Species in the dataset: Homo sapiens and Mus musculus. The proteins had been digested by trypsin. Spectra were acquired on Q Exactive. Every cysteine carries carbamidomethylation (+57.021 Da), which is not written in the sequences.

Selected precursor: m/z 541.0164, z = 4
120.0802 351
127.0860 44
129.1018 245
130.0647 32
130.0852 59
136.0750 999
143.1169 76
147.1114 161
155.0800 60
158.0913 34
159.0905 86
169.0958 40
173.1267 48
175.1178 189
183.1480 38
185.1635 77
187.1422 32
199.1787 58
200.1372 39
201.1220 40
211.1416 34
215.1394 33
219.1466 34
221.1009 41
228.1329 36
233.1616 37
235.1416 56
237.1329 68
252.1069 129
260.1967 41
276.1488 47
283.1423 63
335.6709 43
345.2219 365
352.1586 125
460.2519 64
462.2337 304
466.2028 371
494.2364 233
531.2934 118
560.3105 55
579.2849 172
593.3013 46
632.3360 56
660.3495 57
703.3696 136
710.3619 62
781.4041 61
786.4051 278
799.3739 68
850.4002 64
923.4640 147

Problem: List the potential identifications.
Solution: DVHNIYGLYVHM(+15.99)ATADGLR, very strong, 99%

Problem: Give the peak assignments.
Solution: 136.0750 Y immonium, 158.0913 y1-NH3, 175.1178 y1, 200.1372 int. NI-CO, 228.1329 int. NI, 237.1329 int. VH, 252.1069 int. HN, 345.2219 y3, 352.1586 b3, 460.2519 y4, 462.2337 y9-CH4SO++, 466.2028 b4, 494.2364 y9++, 531.2934 y5, 579.2849 b5, 632.3360 y6, 703.3696 y7, 710.3619 y13++, 786.4051 y8-CH4SO, 799.3739 b7, 850.4002 y8, 923.4640 y9-CH4SO